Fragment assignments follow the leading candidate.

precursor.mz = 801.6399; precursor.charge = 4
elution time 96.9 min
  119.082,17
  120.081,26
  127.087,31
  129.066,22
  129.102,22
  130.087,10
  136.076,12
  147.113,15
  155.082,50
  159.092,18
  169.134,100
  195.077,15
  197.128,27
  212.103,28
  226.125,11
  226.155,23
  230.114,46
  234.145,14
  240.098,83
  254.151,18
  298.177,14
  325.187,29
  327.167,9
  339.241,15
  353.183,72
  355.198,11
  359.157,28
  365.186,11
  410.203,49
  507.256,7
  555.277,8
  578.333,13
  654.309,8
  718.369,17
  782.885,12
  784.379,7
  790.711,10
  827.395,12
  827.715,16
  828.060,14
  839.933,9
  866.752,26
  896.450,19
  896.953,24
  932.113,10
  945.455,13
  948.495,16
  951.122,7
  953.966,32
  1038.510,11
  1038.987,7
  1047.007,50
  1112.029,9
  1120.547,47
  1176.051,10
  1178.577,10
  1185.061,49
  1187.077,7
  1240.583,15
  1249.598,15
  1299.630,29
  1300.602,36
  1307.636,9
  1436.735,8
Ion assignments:
120.081 → F immonium
127.087 → internal-GP-CO
129.102 → y1-H2O
130.087 → y1-NH3
147.113 → y1
155.082 → internal-GP
159.092 → W immonium
169.134 → internal-PV-CO
197.128 → internal-PV
212.103 → a2
230.114 → internal-TQ
234.145 → y2
240.098 → b2
254.151 → internal-GPV
298.177 → internal-PVT
325.187 → a3
353.183 → b3
355.198 → internal-GPVT
359.157 → internal-TQE
365.186 → y3
410.203 → b4
507.256 → b5
555.277 → internal-PVTQE
654.309 → y11++
718.369 → y12++
782.885 → y13++
866.752 → y21+++
896.450 → y15++
896.953 → y15++ iso1
932.113 → y23+++
945.455 → y16-NH3++
948.495 → y8
951.122 → y24+++
953.966 → y16++
1047.007 → y17++
1112.029 → y18-NH3++
1120.547 → y18++
1176.051 → y19-H2O++
1178.577 → y10
1185.061 → y19++
1240.583 → y20-NH3++
1299.630 → y21++
1307.636 → y11
Match: [Glu->pyro-Glu]-EQLGPVTQEFWDNLEKETEGLRQEMSK (0.75); else anything else (0.25)
Neutral mass: 3202.530 Da

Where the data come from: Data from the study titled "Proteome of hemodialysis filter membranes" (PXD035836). In terms of species, the sample is from Homo sapiens. Conditions of this sample: material: hemodialysis membrane eluate; clinical group: end stage renal disease; treatment: hemodialysis; extract: chaotropic buffer elution; time: day 5; method: Orbitrap Exploris 480 with FAIMS. Digest: trypsin. Frag. method: HCD.